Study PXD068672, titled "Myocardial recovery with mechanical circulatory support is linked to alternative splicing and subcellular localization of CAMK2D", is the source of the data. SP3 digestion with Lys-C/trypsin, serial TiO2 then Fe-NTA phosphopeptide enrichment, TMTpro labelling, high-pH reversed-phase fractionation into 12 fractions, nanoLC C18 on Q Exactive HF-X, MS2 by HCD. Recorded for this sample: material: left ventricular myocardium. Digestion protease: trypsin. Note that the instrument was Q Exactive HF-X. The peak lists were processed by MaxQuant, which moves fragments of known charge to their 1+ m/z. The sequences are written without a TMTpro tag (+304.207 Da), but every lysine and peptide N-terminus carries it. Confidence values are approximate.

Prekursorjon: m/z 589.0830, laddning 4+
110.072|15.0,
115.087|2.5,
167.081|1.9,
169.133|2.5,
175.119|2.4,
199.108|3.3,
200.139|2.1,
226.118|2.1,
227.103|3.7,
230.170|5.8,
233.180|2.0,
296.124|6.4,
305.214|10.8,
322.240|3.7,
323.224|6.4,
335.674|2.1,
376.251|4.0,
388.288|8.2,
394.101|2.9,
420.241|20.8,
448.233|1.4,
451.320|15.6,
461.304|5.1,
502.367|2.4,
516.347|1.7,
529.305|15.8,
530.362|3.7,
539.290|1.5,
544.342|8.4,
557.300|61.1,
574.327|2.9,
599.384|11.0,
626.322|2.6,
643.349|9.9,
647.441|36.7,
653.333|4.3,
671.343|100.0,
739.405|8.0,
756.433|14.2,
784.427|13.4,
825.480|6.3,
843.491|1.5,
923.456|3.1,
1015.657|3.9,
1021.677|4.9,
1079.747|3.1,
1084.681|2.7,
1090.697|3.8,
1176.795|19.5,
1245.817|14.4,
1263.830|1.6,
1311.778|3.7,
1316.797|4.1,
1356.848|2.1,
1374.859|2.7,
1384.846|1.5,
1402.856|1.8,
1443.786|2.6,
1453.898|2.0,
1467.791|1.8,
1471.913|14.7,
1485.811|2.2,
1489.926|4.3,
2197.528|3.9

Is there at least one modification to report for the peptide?
Yes, the peptide bears phosphorylation on S7.

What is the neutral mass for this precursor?
Using (m/z − 1.00728) × 4, the mass is 2352.303 Da.

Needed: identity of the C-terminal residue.
Residue: lysine (K).

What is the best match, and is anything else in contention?
DHNIPES(+79.97)PKPVK (99%)

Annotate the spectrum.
{"y1": 451.320, "y3": 647.441, "y4": 1079.747, "y5": 1176.795, "b1": 420.241, "b2": 557.300, "b3": 671.343, "b4": 784.427, "y6-98": 1245.817, "y7-98": 1374.859, "y8-98": 1471.913, "b2-18": 539.290, "b3-18": 653.333, "a2": 529.305, "a3": 643.349, "a4": 756.433, "internal-PE-28": 199.108, "internal-PE": 227.103, "internal-PES(+79.97)": 394.101, "internal-PK-28": 502.367, "internal-PK": 530.362, "internal-PES(+79.97)PK": 923.456, "H immonium": 110.072, "cleaved tag": 305.214}